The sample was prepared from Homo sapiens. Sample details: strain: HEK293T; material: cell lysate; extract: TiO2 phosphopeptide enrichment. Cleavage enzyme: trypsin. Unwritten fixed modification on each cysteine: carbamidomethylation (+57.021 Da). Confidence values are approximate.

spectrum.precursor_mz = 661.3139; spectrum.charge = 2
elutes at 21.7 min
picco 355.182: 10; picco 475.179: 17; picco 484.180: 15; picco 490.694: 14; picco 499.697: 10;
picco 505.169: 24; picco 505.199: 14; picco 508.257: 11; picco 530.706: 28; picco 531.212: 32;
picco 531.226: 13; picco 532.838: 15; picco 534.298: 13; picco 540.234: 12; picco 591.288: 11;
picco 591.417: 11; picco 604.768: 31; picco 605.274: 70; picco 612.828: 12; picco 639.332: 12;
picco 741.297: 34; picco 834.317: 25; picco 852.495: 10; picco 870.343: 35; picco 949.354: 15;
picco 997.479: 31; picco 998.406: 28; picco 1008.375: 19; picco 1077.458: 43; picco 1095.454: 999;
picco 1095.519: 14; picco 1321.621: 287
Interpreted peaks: y7-H2O++ at 490.694, y7++ at 499.697, y3 at 505.169, PQEHV internal at 591.288, y9++ at 604.768, y5 at 741.297, PQEHVY(ph) internal at 834.317, y6 at 870.343, y7 at 998.406, y8-H2O at 1077.458, y8 at 1095.454, parent at 1321.621
First choice: LLPQEHVY(ph)DK (secure, 99%)
Elemental formula: C57H89N14O20P | Monoisotopic mass: 1320.6115 Da | Error: +1.3 ppm | Intensity explained: 80% | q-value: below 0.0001 | Precursor neutral mass: 1320.613 Da